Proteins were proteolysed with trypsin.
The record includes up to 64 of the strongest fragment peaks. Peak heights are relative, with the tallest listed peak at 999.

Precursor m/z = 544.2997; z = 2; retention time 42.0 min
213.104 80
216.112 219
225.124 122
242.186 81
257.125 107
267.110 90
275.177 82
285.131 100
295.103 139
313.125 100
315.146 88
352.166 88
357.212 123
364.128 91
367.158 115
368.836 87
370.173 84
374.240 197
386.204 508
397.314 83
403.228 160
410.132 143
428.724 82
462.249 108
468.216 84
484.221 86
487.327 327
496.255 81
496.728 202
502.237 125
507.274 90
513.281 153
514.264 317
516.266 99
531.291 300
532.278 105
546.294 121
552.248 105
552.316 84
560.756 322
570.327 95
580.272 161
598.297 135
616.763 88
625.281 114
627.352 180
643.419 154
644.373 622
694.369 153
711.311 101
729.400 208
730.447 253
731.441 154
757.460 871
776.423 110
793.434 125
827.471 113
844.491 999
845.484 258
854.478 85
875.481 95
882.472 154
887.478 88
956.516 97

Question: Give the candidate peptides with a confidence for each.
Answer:
  [+57.0215]-WSLLQQQK, 0.90

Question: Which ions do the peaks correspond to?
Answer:
| m/z | ion |
|---|---|
| 844.49 | y7+ |
| 757.46 | y6+ |
| 644.37 | y5+ |
| 386.20 | y3-NH3+ |
| 514.26 | y4-NH3+ |
| 531.29 | y4+ |
| 216.11 | a1+ |
| 627.35 | y5-NH3+ |
| 403.23 | y3+ |
| 513.28 | y4-H2O+ |
| 827.47 | y7-NH3+ |

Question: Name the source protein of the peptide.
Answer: Keratin, type II cytoskeletal 8 (KRT8, P05787), residues 123 to 130.

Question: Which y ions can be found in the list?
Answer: y3, y4, y5, y6 and y7.